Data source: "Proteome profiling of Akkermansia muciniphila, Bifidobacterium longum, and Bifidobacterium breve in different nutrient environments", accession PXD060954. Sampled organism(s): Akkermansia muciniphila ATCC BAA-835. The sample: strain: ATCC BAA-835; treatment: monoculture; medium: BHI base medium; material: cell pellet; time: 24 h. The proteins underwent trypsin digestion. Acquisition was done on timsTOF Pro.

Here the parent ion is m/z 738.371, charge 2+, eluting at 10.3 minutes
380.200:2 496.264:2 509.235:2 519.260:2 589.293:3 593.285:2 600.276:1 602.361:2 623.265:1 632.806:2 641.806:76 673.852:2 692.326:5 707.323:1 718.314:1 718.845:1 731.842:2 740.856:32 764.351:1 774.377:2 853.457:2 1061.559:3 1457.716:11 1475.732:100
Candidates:
- EGLDAHNHSIQVR (tentative)
- EGLDAHNHSLQVR (doubtful)
Observed mass: 1474.727 Da
Peak labels (top candidate): 602.361 -> y5, 673.852 -> y12^2+, 853.457 -> y7, 1061.559 -> y9, 1475.732 -> precursor